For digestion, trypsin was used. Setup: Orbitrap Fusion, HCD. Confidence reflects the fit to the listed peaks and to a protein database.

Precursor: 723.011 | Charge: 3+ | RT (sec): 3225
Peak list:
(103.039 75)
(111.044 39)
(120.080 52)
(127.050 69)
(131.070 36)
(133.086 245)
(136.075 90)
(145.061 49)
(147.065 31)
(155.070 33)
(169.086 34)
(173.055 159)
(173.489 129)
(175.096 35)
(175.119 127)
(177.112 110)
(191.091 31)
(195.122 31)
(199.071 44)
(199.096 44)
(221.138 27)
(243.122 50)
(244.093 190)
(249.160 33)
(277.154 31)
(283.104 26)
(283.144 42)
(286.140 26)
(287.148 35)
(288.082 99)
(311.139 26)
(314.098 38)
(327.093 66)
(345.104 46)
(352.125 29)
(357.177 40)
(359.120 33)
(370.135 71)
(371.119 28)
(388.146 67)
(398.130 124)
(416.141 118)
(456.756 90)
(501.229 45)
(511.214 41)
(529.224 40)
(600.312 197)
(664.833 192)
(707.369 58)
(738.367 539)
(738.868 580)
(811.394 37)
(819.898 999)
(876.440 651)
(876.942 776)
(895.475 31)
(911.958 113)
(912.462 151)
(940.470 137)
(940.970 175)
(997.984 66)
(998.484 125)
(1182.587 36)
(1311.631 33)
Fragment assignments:
175.12 → y1
456.76 → y7^2
600.31 → y10^2
664.83 → y11^2
738.37 → y12^2
819.90 → y13^2
876.44 → y14^2
911.96 → y15^2
940.47 → y16^2
997.98 → y17^2
173.06 → b2
288.08 → b3
345.10 → b4
416.14 → b5
529.22 → b6
895.48 → y7-NH3
1182.59 → y10-NH3
1311.63 → y11-NH3
327.09 → b4-H2O
398.13 → b5-H2O
511.21 → b6-H2O
145.06 → a2
388.15 → a5
501.23 → a6
244.09 → internal DGA
249.16 → internal LY-CO
277.15 → internal LY
283.14 → internal YF-CO
311.14 → internal YF
357.18 → internal DGAL
359.12 → internal DDGA
120.08 → Imm-F
136.08 → Imm-Y
738.87 → y12^2 13C
876.94 → y14^2 13C
912.46 → y15^2 13C
940.97 → y16^2 13C
998.48 → y17^2 13C
Candidates, best first:
  GDDGALYFEGTEGTYRFLR | 99%
Share of listed intensity explained: 82%
Bond coverage: 10 of 18
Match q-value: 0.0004
Precursor neutral mass: 2166.011 Da
Order taken from the database: G1-D2, G10-E12, G13-L18